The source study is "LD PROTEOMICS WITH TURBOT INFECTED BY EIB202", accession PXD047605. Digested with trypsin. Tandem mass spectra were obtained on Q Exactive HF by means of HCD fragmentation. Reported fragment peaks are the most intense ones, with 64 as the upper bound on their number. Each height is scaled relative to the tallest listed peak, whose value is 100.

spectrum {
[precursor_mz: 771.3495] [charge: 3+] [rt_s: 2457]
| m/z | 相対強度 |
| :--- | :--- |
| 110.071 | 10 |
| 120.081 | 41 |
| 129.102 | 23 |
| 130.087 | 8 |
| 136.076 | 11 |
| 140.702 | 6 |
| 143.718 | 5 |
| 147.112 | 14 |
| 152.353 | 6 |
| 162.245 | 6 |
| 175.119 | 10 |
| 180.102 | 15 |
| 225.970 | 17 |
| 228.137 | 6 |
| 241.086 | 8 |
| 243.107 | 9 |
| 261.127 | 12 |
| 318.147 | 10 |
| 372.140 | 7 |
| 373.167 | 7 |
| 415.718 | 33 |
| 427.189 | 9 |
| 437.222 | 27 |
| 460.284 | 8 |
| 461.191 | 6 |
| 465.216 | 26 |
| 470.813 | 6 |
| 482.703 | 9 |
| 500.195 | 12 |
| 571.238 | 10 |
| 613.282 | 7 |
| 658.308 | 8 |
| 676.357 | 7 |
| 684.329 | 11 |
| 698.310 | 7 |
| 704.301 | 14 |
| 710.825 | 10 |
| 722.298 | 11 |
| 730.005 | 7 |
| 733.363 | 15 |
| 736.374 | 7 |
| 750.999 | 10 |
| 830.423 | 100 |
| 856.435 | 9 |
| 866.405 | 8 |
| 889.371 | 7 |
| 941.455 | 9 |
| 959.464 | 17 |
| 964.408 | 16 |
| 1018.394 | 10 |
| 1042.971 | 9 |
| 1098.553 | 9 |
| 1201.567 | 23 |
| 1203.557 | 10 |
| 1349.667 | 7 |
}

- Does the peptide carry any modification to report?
  Yes. To report: oxidation on M2 and carbamidomethylation on C6.

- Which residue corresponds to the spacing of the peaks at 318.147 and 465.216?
  That is a gap of 147.069, so it matches phenylalanine (F) (residue mass 147.068).

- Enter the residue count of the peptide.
  It contains 21 residues.

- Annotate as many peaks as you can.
  120.081 → imm F
129.102 → y1-H2O
130.087 → y1-NH3
147.112 → y1
243.107 → NQ internal
261.127 → b2
318.147 → b3
415.718 → y8^2+
437.222 → a4
460.284 → y4
465.216 → b4
571.238 → PGTDAE internal
676.357 → y6
704.301 → b6-H2O
722.298 → b6
733.363 → y7
830.423 → y8
941.455 → y9-H2O
959.464 → y9
964.408 → b8
1201.567 → y12

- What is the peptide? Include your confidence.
  IM(+15.99)GFPC(+57.02)NQFGGQEPGTDAEIK
Probability: 99%

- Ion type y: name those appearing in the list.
  y1, y4, y6, y7, y8, y9 and y12.

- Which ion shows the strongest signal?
  Peak at m/z 830.423, assigned y8: the last 8 residues (PGTDAEIK), charge 1+.

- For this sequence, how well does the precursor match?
  That is an error of +0.8 ppm, since the calculated m/z is 771.3489.

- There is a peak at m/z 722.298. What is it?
  Identity of m/z 722.298: b6 - the first 6 residues (IMGFPC), charge 1+.